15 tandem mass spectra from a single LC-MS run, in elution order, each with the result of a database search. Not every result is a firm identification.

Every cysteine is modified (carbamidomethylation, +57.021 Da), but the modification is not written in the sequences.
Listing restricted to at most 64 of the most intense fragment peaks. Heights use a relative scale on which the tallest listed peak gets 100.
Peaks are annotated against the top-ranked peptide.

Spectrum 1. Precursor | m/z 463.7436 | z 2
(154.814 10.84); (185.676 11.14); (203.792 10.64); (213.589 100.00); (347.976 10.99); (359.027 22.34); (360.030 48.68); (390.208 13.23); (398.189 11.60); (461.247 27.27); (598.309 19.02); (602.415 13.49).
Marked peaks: 390.208 = y4 | 398.189 = y8-H2O^2 | 461.247 = y5 | 598.309 = y6
Candidate peptides:
1. LSQHAGSAR (90%)
Monoisotopic mass: 925.4730 Da
Precursor error: -0.4 ppm
From protein: Tryptophan synthase beta chain (trpB, P9WFX9)
Taxon: Mycobacterium tuberculosis
Order not shown by the fragments: L1-Q3, G6-R9

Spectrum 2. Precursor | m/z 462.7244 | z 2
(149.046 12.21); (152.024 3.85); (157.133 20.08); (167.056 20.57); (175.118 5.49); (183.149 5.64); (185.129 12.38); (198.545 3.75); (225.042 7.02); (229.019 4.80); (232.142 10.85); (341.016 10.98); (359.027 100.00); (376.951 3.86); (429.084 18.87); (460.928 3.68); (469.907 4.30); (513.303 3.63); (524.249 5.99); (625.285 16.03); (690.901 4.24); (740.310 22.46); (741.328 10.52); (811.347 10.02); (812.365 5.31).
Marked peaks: 157.133 = a2 | 175.118 = y1 | 185.129 = b2 | 232.142 = y2 | 524.249 = y4 | 625.285 = y5 | 740.310 = y6 | 811.347 = y7
Candidate peptides:
1. LADTYEGR (99%)
Monoisotopic mass: 923.4349 Da
Precursor error: -0.7 ppm
From protein: Polyribonucleotide nucleotidyltransferase (pnp, P9WI57)
Taxon: Mycobacterium tuberculosis
Order not shown by the fragments: Y5-E6

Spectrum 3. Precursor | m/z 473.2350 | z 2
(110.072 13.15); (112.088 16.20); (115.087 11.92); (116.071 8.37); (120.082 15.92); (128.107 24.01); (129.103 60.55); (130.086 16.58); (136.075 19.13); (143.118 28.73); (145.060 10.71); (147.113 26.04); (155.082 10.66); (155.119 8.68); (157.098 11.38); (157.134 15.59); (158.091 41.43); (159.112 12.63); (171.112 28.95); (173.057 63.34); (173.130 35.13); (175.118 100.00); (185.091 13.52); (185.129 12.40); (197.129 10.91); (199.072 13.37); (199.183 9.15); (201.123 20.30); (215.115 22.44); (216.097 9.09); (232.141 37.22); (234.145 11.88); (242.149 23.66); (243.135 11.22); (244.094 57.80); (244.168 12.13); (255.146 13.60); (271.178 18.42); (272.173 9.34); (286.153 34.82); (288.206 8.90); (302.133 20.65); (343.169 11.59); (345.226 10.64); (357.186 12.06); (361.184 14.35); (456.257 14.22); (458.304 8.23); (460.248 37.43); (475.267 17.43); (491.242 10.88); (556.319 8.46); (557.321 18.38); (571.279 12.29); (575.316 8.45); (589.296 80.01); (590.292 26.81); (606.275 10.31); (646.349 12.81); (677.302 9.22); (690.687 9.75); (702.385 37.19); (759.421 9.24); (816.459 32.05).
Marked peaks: 112.088 = Imm-R-NH3 | 145.060 = a2 | 158.091 = y1-NH3 | 173.057 = b2 | 175.118 = y1 | 215.115 = y2-NH3 | 216.097 = a3 | 232.141 = y2 | 242.149 = int(GAI) | 244.094 = b3 | 343.169 = y3-H2O | 361.184 = y3 | 460.248 = y4 | 571.279 = y5-H2O | 589.296 = y5 | 702.385 = y6
Candidate peptides:
1. DGAIEVEGR (99%)
Monoisotopic mass: 944.4563 Da
Precursor error: -0.9 ppm
From protein: Translation initiation factor IF-1 (infA, P9WKK3)
Taxon: Mycobacterium tuberculosis
Order not shown by the fragments: D1-G2

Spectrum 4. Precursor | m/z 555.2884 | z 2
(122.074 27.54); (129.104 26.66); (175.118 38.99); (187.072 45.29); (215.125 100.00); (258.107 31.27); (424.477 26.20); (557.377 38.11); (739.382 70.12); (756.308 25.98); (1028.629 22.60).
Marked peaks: 175.118 = y1 | 187.072 = b2 | 258.107 = b3 | 739.382 = y6
Candidate peptides:
1. ADALNAEHIR (90%)
Monoisotopic mass: 1108.5625 Da
Precursor error: -0.2 ppm
From protein: Glutamate--tRNA ligase (gltX, P9WFV9)
Taxon: Mycobacterium tuberculosis
Order not shown by the fragments: A1-D2, N5-I9

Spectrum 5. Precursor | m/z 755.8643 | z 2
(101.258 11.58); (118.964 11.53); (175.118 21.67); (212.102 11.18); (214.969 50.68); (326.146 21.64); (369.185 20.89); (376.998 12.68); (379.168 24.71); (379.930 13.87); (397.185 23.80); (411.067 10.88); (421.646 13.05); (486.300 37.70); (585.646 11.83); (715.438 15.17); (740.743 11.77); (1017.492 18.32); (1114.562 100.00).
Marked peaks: 175.118 = y1 | 212.102 = b3 | 326.146 = b5 | 369.185 = a6 | 379.168 = b6-H2O | 397.185 = b6 | 486.300 = y4 | 1017.492 = y8 | 1114.562 = y9
Candidate peptides:
1. GGPGGAPGCWQPITR (90%)
Monoisotopic mass: 1509.7147 Da
Precursor error: -0.4 ppm
Order not shown by the fragments: G1-P3, G8-Q11, P12-T14

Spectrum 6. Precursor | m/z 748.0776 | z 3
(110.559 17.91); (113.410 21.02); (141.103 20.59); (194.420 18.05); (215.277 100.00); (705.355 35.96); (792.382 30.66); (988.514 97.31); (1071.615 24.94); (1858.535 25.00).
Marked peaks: 141.103 = a2 | 705.355 = y7 | 792.382 = y8 | 988.514 = y10
Candidate peptides:
1. APPPIAHSTVLVAPVSPSTASSR (60%)

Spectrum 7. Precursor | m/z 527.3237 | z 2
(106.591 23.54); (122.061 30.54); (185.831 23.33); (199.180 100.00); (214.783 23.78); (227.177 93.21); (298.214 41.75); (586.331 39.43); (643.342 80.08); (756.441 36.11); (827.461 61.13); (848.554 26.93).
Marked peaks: 199.180 = a2 | 227.177 = b2 | 298.214 = b3 | 586.331 = y6 | 643.342 = y7 | 756.441 = y8 | 827.461 = y9
Candidate peptides:
1. LLALGPGGLSR (90%)
Monoisotopic mass: 1052.6342 Da
Precursor error: -1.3 ppm
Order not shown by the fragments: P6-R11

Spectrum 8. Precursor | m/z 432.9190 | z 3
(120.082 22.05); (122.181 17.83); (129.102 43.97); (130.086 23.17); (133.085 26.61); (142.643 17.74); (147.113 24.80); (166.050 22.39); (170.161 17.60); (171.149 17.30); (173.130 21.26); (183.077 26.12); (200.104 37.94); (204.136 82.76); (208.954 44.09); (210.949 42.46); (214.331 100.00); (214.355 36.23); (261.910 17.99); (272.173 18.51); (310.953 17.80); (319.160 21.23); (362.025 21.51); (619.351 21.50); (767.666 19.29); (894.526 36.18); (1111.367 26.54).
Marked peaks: 129.102 = y1-H2O | 130.086 = y1-NH3 | 147.113 = y1 | 183.077 = b2-NH3 | 200.104 = b2 | 204.136 = y2 | 319.160 = y3 | 894.526 = y8-NH3
Candidate peptides:
1. AQWLRPLLDGK (90%)
Monoisotopic mass: 1295.7350 Da
Precursor error: +0.1 ppm
From protein: Probable acyl-CoA dehydrogenase FadE2 (fadE2, P96831)
Taxon: Mycobacterium tuberculosis
Order not shown by the fragments: A1-Q2, W3-L8

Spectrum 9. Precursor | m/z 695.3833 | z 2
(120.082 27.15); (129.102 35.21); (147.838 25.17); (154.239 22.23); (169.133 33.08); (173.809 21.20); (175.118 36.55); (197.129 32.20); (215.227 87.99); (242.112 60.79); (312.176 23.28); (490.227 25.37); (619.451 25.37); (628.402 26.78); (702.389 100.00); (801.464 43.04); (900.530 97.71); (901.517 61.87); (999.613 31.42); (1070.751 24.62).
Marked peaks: 169.133 = int(VP-CO) | 175.118 = y1 | 197.129 = int(VP) | 242.112 = b3-H2O | 490.227 = b5 | 702.389 = y6 | 801.464 = y7 | 900.530 = y8 | 999.613 = y9
Candidate peptides:
1. ATSMVVVPVMLSR (90%)
Monoisotopic mass: 1388.7520 Da
Precursor error: +0.0 ppm
From protein: Long-chain-fatty-acid--CoA ligase FadD13 (fadD2, P95227)
Taxon: Mycobacterium tuberculosis
Order not shown by the fragments: A1-M4, P8-S12

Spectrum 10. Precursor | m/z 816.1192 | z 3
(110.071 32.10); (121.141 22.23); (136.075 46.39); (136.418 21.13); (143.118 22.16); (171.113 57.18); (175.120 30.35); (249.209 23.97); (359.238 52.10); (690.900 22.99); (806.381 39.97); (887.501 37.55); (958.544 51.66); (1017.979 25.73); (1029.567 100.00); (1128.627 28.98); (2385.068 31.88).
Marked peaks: 110.071 = Imm-H | 143.118 = a2 | 171.113 = b2 | 175.120 = y1 | 359.238 = y3 | 887.501 = y9 | 958.544 = y10 | 1029.567 = y11 | 1128.627 = y12
Candidate peptides:
1. LGLGDAALIKDNHVAAAGSVVDALR (90%)
Monoisotopic mass: 2445.3340 Da
Precursor error: +0.7 ppm
From protein: Nicotinate-nucleotide pyrophosphorylase [carboxylating] (nadC, P9WJJ7)
Taxon: Mycobacterium tuberculosis
Order not shown by the fragments: L1-G2, L3-H13, A17-D22, A23-L24

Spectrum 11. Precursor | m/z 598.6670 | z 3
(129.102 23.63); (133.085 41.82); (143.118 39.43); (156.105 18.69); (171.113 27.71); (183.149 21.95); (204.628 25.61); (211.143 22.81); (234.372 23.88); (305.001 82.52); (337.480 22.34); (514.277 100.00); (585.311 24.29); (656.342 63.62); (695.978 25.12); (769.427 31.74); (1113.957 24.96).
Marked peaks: 143.118 = a2 | 171.113 = b2 | 514.277 = y5 | 585.311 = y6 | 656.342 = y7 | 769.427 = y8
Candidate peptides:
1. AVLNAIAAAETLAAPGANR (90%)
Monoisotopic mass: 1792.9795 Da
Precursor error: -0.2 ppm
From protein: Anthranilate synthase component 1 (trpE, P9WFX3)
Taxon: Mycobacterium tuberculosis
Order not shown by the fragments: A1-V2, L3-T11, P15-R19

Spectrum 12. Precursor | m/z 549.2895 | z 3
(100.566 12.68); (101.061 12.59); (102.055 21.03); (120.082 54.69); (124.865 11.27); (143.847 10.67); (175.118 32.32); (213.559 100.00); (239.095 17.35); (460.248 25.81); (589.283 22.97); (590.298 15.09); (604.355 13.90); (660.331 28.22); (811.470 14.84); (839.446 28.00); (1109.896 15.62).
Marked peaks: 102.055 = Imm-E | 120.082 = Imm-F | 175.118 = y1 | 460.248 = y4 | 589.283 = y5 | 660.331 = y6 | 839.446 = b7
Candidate peptides:
1. RIPTLEEFAEAVDR (90%)
Monoisotopic mass: 1644.8471 Da
Precursor error: -0.3 ppm
Order not shown by the fragments: R1-E7, A11-D13

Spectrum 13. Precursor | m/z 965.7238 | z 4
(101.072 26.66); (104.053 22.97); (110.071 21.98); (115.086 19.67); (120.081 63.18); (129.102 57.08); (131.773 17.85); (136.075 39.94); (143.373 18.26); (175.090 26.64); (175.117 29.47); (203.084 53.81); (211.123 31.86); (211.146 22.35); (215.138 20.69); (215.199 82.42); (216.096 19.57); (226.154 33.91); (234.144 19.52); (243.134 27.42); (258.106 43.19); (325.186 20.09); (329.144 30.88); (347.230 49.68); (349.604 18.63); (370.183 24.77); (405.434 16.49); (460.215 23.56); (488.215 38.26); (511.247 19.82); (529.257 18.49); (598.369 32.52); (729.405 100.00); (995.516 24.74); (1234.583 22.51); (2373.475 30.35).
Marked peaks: 101.072 = Imm-Q | 104.053 = Imm-M | 110.071 = Imm-H | 120.081 = Imm-F | 129.102 = y1-H2O | 175.090 = a2 | 203.084 = b2 | 234.144 = y2 | 258.106 = int(AAD) | 329.144 = int(AADA) | 347.230 = y3 | 488.215 = b5 | 729.405 = y7 | 995.516 = y9 | 1234.583 = b13
Candidate peptides:
1. MAVDAFASLAADAIEAAQQTFETANVLDHEPGLDLSK (60%)

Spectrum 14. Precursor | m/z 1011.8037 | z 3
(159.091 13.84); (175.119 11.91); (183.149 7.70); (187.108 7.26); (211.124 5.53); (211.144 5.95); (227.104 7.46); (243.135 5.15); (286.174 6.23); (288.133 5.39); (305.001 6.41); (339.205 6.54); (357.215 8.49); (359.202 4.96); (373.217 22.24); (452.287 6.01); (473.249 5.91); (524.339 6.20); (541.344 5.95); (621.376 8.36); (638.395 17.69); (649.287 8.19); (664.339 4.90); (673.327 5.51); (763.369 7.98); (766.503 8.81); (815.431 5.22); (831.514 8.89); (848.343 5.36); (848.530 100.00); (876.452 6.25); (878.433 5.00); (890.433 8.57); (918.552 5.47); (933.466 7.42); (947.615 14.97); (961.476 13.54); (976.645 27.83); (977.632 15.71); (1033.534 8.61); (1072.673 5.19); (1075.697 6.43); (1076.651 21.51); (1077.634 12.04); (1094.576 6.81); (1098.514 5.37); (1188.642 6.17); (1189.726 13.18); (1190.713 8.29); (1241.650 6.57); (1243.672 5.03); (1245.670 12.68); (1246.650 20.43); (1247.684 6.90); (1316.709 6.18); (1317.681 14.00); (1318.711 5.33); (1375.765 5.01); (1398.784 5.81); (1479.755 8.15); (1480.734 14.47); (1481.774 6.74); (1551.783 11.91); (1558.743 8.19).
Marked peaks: 175.119 = y1 | 373.217 = y3 | 649.287 = b5 | 763.369 = y6 | 876.452 = y7 | 890.433 = b7 | 961.476 = b8 | 1094.576 = y9 | 1098.514 = b9 | 1241.650 = y10 | 1558.743 = y13
Candidate peptides:
1. TRFEDIQAHYDVSDDFFALFQDPTR (90%)
Monoisotopic mass: 3032.3941 Da
Precursor error: -1.6 ppm
From protein: Hydroxymycolate synthase MmaA4 (mmaA4, Q79FX8)
Taxon: Mycobacterium tuberculosis
Order not shown by the fragments: T1-D5, I6-Q7, Y10-V12, S13-D15, F17-A18, F20-D22, P23-T24
Apparently also in the isolation window: KIPLTLVHAVSPEVATWLEVPLPPGVLR, charge 3, m/z 1011.26; its peaks: 541.344 = y5 | 638.395 = y6 | 848.530 = y8 | 1189.726 = y11

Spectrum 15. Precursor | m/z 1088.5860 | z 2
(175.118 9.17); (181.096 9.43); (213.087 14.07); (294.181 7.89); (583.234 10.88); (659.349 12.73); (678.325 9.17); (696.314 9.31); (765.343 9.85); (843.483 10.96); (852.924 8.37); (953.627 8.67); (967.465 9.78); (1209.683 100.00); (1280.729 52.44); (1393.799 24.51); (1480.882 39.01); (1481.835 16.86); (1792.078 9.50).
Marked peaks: 175.118 = y1 | 213.087 = int(PD) | 583.234 = b6 | 659.349 = y6 | 696.314 = b7 | 765.343 = b8-H2O | 843.483 = y8 | 967.465 = b10 | 1209.683 = y12 | 1280.729 = y13 | 1393.799 = y14
Candidate peptides:
1. DGPDPTLSLAPVAVALGEQLGR (90%)
Monoisotopic mass: 2175.1535 Da
Precursor error: +1.8 ppm
From protein: Phosphoglycerate kinase (pgk, P9WID1)
Taxon: Mycobacterium tuberculosis
Order not shown by the fragments: D1-T6, P11-V14, A15-L16, G17-G21

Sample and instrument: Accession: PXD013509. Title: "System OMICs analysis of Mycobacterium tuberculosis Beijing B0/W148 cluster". Taxonomy: Mycobacterium tuberculosis. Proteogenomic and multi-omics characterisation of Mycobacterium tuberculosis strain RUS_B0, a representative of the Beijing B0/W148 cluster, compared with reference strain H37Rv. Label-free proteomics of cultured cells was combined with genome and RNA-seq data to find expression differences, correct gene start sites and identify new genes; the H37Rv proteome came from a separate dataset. Sample details: material: cells; medium: Middlebrook 7H9 with OADC; extract: whole-cell lysate, in-gel trypsin digest. enzyme=trypsin. The instrument used was Q Exactive.